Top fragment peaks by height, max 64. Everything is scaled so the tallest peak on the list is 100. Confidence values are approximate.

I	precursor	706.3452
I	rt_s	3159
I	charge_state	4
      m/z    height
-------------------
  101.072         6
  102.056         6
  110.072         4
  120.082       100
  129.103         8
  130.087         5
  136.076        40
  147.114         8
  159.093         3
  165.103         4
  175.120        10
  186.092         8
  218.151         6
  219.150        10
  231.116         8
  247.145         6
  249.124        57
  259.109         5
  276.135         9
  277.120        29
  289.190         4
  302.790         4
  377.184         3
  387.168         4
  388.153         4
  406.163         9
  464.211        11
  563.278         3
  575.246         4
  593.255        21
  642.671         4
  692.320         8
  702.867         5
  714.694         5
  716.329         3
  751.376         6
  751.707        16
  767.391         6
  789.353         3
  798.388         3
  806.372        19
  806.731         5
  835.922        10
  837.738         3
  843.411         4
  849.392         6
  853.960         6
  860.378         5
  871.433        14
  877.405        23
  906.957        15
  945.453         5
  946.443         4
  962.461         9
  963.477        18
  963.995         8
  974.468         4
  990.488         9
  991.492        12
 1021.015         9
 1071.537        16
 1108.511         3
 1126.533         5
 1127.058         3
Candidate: FEEFQTDLAAHEERVNEVNQFAAK
Confidence: 99%
Modified residues: none
Molecular formula: C124H184N34O42
Matched intensity: 52%
Backbone bonds with an ion: 13 of 23
Stretches of unproven order: F1-E2, F4-Q5, E13-F21
Explained peaks: 120.082 (imm. F); 249.124 (a2); 277.120 (b2); 1071.537 (y19^2+); 906.957 (y16^2+); 871.433 (y15^2+); 835.922 (y14^2+); 1021.015 (y18^2+); 406.163 (b3); 276.135 (int(FQ)); 147.114 (y1); 129.103 (y1-18); 101.072 (imm. Q); 218.151 (y2); 767.391 (y13^2+); 102.056 (imm. E); 130.087 (y1-17); 702.867 (y12^2+); 714.694 (y19^3+); 259.109 (b2-18); 642.671 (y17^3+); 289.190 (y3); 110.072 (imm. H); 388.153 (b3-18); 377.184 (int(FQT)); 1127.058 (y20-17^2+)

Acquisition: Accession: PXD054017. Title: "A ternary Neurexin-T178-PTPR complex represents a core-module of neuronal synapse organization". The study's record names Mus musculus and Rattus norvegicus. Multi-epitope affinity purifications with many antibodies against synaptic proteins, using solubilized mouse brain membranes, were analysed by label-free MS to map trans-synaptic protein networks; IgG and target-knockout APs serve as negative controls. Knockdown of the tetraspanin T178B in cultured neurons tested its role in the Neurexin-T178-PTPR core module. The sample was digested using trypsin. The spectra were recorded with HCD fragmentation.